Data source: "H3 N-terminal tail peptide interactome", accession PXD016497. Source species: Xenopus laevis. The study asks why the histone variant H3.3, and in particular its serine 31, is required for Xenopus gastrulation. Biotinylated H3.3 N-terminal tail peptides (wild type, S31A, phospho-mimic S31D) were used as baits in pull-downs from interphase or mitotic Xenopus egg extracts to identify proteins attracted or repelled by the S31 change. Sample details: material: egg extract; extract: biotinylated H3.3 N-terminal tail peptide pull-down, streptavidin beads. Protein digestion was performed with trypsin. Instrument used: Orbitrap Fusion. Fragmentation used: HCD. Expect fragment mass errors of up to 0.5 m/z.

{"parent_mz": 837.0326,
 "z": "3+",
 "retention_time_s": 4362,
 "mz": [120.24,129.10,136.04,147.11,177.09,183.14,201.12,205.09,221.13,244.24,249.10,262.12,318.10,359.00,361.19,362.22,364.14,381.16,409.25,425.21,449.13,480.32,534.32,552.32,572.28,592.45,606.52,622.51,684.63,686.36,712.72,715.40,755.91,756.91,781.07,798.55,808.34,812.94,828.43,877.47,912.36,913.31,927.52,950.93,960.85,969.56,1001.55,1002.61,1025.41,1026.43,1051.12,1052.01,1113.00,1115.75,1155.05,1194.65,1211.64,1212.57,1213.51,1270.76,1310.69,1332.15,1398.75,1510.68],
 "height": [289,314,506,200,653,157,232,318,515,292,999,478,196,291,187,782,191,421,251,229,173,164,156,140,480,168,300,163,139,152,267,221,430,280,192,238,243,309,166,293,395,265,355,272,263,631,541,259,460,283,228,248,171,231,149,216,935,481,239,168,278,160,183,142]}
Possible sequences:
- GFGFVTFENPDDAKDAM[Oxidation]MAMNGK (uncertain)
- GFGFVTFENPDDAKDAMM[Oxidation]AMNGK (uncertain)
- GFGFVTFENPDDAKDAMMAM[Oxidation]NGK (outside chance)
Observed mass: 2508.076 Da
Labelled peaks for the first candidate:
- immonium F, 120.24
- y1-H2O, 129.10
- y1, 147.11
- a2, 177.09
- b2, 205.09
- b3-H2O, 244.24
- b3, 262.12
- y3, 318.10
- b4, 409.25
- y4, 449.13
- a5, 480.32
- y11(2+), 592.45
- b11(2+), 606.52
- y14(2+), 755.91
- y7, 798.55
- y15(2+), 812.94
- y16(2+), 877.47
- y17(2+), 950.93
- y18(2+), 1001.55
- y19(2+), 1051.12
- b11, 1211.64
- b11+i, 1212.57
- y14, 1510.68